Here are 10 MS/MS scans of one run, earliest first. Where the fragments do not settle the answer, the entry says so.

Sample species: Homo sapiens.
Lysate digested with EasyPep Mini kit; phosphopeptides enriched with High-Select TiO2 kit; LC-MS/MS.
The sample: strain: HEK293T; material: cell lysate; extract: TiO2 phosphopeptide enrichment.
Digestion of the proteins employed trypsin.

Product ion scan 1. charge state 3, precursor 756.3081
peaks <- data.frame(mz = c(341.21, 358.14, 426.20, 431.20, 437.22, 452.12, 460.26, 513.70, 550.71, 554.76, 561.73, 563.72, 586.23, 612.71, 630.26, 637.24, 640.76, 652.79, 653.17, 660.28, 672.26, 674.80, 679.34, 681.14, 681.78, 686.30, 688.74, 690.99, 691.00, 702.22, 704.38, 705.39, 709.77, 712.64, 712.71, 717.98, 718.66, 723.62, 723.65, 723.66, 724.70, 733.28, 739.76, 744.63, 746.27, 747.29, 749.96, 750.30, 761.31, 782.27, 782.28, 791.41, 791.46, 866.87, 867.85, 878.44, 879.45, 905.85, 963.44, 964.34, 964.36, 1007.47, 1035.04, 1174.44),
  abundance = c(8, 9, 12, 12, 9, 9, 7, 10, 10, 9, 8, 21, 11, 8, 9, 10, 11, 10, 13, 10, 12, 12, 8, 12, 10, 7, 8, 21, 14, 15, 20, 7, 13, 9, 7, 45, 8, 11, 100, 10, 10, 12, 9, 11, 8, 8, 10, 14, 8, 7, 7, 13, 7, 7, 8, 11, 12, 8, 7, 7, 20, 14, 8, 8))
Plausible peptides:
1) GRGPS[+79.9663]PEGSSS[+79.9663]TESSPEHPPK	35%
2) GRGPS[+79.9663]PEGSS[+79.9663]STESSPEHPPK	30%
3) GRGPS[+79.9663]PEGSSST[+79.9663]ESSPEHPPK	10%
4) GRGPS[+79.9663]PEGS[+79.9663]SSTESSPEHPPK	10%
5) another sequence or form	15%
The site of the modification is ambiguous.
Annotated peaks, taking the likeliest candidate:
precursor-H3PO4+++: 723.65
y6: 704.38
y9: 1007.47
precursor-H2O+++: 750.30
y7: 791.41
y8-NH3++: 431.20
b15-H3PO4++: 733.28
y8: 878.44
y12++: 681.78
y10++: 554.76
b5-H3PO4: 437.22
b7: 761.31
y3: 341.21
b15++: 782.27
y16++: 866.87

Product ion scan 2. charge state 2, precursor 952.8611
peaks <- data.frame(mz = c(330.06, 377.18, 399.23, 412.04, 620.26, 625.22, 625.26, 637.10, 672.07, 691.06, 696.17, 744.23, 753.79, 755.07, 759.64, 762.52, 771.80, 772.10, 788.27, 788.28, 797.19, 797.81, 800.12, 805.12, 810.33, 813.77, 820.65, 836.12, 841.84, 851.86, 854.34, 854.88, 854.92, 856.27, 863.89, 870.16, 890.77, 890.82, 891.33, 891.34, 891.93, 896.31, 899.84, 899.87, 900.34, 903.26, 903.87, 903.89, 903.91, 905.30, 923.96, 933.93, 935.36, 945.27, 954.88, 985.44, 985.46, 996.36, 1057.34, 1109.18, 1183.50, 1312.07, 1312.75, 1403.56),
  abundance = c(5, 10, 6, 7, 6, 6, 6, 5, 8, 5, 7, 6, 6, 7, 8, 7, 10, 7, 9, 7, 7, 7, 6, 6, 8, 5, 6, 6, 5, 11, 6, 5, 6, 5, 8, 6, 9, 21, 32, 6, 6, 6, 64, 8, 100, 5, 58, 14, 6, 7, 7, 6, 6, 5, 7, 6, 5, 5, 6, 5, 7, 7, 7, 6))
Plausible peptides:
1) SELS[+79.9663]QS[+79.9663]QHEVNEDSR	30%
2) S[+79.9663]ELS[+79.9663]QSQHEVNEDSR	30%
3) S[+79.9663]ELSQS[+79.9663]QHEVNEDSR	25%
The site of the modification is ambiguous.
Annotated peaks, taking the likeliest candidate:
y14-H2O++: 900.34
precursor-H3PO4++: 903.87
y3: 377.18
y12++: 788.28
y8: 985.44
y5: 620.26
b5: 625.22
b8: 1057.34
b7-NH3: 903.26
b13-NH3++: 813.77

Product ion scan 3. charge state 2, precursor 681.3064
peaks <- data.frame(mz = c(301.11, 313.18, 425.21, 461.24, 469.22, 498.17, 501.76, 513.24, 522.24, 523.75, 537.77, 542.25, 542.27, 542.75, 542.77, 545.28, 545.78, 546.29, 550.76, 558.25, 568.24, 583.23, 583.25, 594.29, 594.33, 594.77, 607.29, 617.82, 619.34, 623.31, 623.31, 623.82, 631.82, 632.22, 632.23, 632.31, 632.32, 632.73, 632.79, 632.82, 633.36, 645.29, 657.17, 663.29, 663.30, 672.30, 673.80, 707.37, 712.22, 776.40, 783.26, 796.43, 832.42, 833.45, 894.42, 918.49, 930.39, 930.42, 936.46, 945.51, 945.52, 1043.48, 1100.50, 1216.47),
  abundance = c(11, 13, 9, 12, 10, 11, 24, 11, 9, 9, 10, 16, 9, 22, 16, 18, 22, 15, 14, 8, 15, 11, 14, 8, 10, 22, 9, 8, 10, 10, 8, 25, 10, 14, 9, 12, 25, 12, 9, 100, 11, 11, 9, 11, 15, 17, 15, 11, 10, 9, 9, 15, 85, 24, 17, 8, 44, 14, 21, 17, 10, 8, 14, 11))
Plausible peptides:
1) SSSGLGS[+79.9663]SGSLSQK	45%
2) SSSGLGSS[+79.9663]GSLSQK	25%
3) SSSGLGSSGSLS[+79.9663]QK	10%
4) SSSGLGSSGS[+79.9663]LSQK	10%
The site of the modification is ambiguous.
Annotated peaks, taking the likeliest candidate:
y9-H3PO4: 832.42
y9: 930.39
y11-H3PO4++: 501.76
y12-H3PO4++ 13C: 545.78
y12-H3PO4++: 545.28
precursor-H2O++: 672.30
y10-H3PO4: 945.51
y11: 1100.50
y11++: 550.76
precursor-H3PO4++: 632.31
b4-H2O: 301.11
b8-H3PO4: 645.29
y10-H2O++: 513.24
y6: 619.34
y10++: 522.24
b7-H3PO4: 558.25
y10: 1043.48

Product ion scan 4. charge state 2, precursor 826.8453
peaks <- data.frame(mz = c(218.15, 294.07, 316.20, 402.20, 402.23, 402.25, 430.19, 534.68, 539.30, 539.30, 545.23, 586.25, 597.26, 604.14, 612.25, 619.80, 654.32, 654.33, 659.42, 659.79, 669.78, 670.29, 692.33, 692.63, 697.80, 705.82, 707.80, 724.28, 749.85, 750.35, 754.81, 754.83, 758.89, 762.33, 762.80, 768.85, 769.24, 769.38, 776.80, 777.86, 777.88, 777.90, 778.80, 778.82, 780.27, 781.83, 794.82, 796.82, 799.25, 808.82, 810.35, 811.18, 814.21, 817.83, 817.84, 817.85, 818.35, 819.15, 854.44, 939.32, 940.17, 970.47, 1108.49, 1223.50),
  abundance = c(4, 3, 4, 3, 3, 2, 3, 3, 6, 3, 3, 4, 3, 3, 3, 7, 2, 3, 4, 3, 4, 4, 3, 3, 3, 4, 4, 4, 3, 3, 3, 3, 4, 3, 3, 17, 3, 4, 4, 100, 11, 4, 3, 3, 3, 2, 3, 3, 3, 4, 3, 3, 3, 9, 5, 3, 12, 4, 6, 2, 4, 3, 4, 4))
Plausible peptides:
1) GSGDIS[+79.9663]SDSIDHSPAK	50%
2) GSGDISS[+79.9663]DSIDHSPAK	45%
The site of the modification is ambiguous.
Annotated peaks, taking the likeliest candidate:
precursor-H3PO4++: 777.86
precursor-NH3++: 818.35
y12-H3PO4++: 619.80
y8: 854.44
y5: 539.30
precursor-H2O++: 817.84
b7-H3PO4: 586.25
y11: 1223.50
y14-H3PO4++: 705.82
y11++: 612.25
y12-H2O++: 659.79
y4: 402.23
y14++: 754.81
b8: 799.25
b5: 430.19
y6: 654.32

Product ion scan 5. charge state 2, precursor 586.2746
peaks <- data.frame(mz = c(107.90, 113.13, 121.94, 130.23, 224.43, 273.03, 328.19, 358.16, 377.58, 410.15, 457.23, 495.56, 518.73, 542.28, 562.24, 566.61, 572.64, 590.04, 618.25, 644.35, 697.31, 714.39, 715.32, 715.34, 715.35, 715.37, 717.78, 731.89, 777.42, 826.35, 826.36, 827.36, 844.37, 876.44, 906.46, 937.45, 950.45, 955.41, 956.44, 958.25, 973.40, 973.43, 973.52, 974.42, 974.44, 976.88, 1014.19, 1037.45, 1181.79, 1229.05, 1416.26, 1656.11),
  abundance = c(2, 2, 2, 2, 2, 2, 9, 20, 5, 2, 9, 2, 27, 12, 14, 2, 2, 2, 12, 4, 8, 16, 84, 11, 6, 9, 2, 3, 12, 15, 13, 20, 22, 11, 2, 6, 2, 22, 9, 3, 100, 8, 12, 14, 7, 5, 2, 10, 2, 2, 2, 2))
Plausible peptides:
1) VVEEPY[+79.9663]TVR	99%
Annotated peaks:
y7: 973.40
y5: 715.32
y6: 844.37
y5++: 358.16
y6-H2O: 826.35
b3: 328.19
b4: 457.23
y5-H2O: 697.31

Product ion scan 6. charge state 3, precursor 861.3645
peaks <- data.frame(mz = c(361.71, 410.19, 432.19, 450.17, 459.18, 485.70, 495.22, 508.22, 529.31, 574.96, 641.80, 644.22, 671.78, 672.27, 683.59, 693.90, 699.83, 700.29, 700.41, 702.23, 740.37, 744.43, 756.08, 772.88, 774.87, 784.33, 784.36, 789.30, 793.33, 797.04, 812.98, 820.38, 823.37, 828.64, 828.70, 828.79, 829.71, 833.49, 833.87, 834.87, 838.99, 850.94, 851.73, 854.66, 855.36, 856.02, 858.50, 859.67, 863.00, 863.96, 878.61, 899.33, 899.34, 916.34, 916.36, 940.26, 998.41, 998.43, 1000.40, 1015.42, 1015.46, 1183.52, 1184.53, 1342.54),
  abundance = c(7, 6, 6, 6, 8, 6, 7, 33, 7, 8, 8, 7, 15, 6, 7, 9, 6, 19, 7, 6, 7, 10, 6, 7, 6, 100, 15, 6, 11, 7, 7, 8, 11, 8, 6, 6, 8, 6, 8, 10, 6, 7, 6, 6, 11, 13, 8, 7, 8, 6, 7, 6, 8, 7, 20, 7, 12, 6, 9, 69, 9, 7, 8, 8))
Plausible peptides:
1) QENC[+57.0215]GAQQVPAGPGTST[+79.9663]PPSS[+79.9663]PVR	40%
2) QENC[+57.0215]GAQQVPAGPGTSTPPS[+79.9663]S[+79.9663]PVR	30%
3) QENC[+57.0215]GAQQVPAGPGTST[+79.9663]PPS[+79.9663]SPVR	10%
4) another sequence or form	20%
The site of the modification is ambiguous.
Annotated peaks, taking the likeliest candidate:
y15++: 784.33
b9: 1015.42
b8: 916.36
y13++: 700.29
y12++: 671.78
b9-NH3: 998.41
precursor-H2O+++: 855.36
y8: 1000.40
y16++: 833.87
y12: 1342.54
b11 13C: 1184.53
y9-H3PO4++: 495.22
b11: 1183.52
y7++: 410.19
b8-NH3: 899.33
precursor-H3PO4+++: 828.70

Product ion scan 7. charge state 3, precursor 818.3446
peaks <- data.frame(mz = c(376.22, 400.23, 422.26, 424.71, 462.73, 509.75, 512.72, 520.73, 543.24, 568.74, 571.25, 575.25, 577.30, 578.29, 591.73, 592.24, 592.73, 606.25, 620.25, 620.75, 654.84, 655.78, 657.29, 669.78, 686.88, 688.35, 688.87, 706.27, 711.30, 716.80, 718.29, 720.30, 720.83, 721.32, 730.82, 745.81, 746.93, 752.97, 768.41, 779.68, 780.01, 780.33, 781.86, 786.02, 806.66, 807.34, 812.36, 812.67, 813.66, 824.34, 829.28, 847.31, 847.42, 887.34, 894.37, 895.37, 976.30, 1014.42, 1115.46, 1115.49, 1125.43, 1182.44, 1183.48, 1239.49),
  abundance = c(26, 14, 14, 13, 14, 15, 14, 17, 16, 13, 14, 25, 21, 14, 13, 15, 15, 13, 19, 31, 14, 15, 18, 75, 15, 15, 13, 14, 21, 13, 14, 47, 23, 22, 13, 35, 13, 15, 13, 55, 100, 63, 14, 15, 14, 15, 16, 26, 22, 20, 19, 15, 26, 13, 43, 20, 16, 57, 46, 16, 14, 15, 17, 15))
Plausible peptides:
1) RQDS[+79.9663]DLVQC[+57.0215]GVTS[+79.9663]PSSAEATGK	55%
2) RQDS[+79.9663]DLVQC[+57.0215]GVTSPS[+79.9663]SAEATGK	20%
3) RQDS[+79.9663]DLVQC[+57.0215]GVTSPSS[+79.9663]AEATGK	10%
The site of the modification is ambiguous.
Annotated peaks, taking the likeliest candidate:
b11++: 669.78
y15++: 780.33
y10: 1014.42
b12++: 720.30
y11: 1115.46
b7: 894.37
y9: 847.42
precursor-NH3+++: 812.67
y4: 376.22
b12-H2O++: 711.30
b10++: 620.25
int PSSAEA: 543.24
b10: 1239.49
b9++ 13C: 592.24
b9: 1182.44
b10-H3PO4++: 571.25
b8-H3PO4++: 462.73
b20++: 1125.43
b9++: 591.73
b15-NH3++: 887.34

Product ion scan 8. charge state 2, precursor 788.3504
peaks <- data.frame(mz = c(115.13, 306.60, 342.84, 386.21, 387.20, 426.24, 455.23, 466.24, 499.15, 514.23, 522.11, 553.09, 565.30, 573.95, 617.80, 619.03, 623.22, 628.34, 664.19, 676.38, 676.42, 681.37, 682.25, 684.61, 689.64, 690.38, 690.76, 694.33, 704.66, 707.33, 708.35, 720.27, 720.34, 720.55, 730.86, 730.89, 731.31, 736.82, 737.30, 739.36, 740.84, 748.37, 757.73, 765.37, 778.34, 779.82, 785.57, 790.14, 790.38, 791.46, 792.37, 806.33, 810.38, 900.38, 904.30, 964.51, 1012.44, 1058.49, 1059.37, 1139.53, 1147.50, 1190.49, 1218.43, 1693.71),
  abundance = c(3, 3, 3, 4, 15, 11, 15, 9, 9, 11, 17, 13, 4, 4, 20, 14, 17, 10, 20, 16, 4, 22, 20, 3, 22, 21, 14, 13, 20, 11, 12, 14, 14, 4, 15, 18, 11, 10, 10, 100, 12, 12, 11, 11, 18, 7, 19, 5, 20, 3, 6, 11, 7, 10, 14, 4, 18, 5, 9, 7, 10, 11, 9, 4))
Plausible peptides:
1) TRQPS[+79.9663]SS[+79.9663]PSSIIR	50%
2) TRQPSS[+79.9663]S[+79.9663]PSSIIR	30%
3) another sequence or form	20%
The site of the modification is ambiguous.
Annotated peaks, taking the likeliest candidate:
precursor-H3PO4++: 739.36
b6-NH3: 720.27
b7: 904.30
y10: 1190.49
b7-H3PO4: 806.33
b6: 737.30
b4-NH3: 466.24
b3: 386.21

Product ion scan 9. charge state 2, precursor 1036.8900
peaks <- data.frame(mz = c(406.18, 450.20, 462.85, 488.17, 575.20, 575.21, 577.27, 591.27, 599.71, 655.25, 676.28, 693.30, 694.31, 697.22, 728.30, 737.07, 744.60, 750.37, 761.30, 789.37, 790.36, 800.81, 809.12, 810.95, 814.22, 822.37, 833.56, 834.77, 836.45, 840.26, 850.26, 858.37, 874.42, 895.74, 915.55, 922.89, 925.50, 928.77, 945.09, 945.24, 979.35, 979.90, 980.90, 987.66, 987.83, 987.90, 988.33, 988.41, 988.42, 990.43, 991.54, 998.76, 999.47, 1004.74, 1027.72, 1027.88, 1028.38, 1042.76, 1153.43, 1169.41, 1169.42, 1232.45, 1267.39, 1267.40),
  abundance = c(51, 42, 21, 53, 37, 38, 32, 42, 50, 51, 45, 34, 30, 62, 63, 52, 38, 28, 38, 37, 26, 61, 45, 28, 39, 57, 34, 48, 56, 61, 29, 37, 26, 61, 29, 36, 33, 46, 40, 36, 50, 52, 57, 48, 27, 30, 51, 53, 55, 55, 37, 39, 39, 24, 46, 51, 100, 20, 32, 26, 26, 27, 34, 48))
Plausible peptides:
1) QTGYGWIC[+57.0215]QEC[+57.0215]DSSSS[+79.9663]K	35%
2) QTGYGWIC[+57.0215]QEC[+57.0215]DSSS[+79.9663]SK	30%
3) QTGYGWIC[+57.0215]QEC[+57.0215]DSS[+79.9663]SSK	15%
4) QTGYGWIC[+57.0215]QEC[+57.0215]DS[+79.9663]SSSK	10%
The site of the modification is ambiguous.
Annotated peaks, taking the likeliest candidate:
precursor-NH3++: 1028.38
precursor-H3PO4++ 13C: 988.41
y4: 488.17
precursor-H2O++: 1027.88
y10: 1267.40
b6-NH3: 676.28
b4: 450.20
y5: 575.20
b7-NH3: 789.37
b6: 693.30
precursor-H3PO4++: 987.90
y7: 850.26
y10-H3PO4: 1169.42

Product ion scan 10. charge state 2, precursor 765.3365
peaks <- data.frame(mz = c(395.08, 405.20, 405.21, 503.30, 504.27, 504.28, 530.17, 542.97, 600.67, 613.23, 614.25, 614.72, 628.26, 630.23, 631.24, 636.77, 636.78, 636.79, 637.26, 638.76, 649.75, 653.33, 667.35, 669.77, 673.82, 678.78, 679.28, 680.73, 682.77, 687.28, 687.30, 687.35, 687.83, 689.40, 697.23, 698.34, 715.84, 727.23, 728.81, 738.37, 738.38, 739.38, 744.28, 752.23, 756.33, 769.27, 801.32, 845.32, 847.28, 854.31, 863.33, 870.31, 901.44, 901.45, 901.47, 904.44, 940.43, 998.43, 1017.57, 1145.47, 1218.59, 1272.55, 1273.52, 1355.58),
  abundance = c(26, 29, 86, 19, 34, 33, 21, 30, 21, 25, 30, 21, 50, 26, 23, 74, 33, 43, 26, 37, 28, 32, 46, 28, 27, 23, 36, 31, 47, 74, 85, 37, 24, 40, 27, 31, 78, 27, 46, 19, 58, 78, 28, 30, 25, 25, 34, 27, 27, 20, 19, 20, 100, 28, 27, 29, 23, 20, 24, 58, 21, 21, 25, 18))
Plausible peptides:
1) GVTQY[+79.9663]YAYVTER	80%
2) GVT[+79.9663]QYYAYVTER	20%
The site of the modification is ambiguous.
Annotated peaks, taking the likeliest candidate:
y7: 901.44
y3: 405.21
y10++: 687.30
y9++: 636.77
y6: 738.38
y9-NH3++: 628.26
y5: 667.35
y10-NH3++ 13C: 679.28
y4: 504.27
b7-H2O: 845.32
precursor-H2O++: 756.33
y10-NH3++: 678.78
y9: 1272.55
b7: 863.33
b11: 1355.58